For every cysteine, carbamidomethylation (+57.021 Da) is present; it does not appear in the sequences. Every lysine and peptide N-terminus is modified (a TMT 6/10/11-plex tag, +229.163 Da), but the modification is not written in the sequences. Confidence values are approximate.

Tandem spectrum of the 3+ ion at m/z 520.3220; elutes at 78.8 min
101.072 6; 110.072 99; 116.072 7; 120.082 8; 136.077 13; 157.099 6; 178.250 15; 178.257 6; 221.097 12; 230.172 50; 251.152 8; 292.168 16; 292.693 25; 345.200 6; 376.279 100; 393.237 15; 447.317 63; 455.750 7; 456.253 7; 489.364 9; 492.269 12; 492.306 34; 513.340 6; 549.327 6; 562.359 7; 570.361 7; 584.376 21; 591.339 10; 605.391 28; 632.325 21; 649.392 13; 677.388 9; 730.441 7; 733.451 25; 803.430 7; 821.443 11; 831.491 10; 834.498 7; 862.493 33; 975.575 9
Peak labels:
y(1) 376.279
y(2) 447.317
y(3) 584.376
y(3)++ 292.693
b(1) 393.237
b(2) 492.306
b(3) 605.391
b(4) 733.451
b(5) 862.493
b(6) 975.575
a(5) 834.498
int LH 251.152
immonium Q 101.072
immonium H 110.072
immonium Y 136.077
tag ion 230.172
Proposed sequence: YVIQELHAK (99%)
Modifications: only the fixed ones
Formula: C67[13C]8H121N15[15N]2O18
Share of listed intensity explained: 70%
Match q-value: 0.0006
Precursor neutral mass: 1557.944 Da
Residues whose order the peaks leave open: none

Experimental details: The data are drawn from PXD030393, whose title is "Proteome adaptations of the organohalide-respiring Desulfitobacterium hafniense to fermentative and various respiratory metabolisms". Source organism: Desulfitobacterium hafniense DCB-2. Recorded for this sample: strain: DCB-2; material: cells; extract: OFF-Gel peptide fraction; fraction: 09. The enzyme used for digestion was trypsin. The mass spectrometer used was Orbitrap Fusion Lumos, with HCD as the fragmentation method.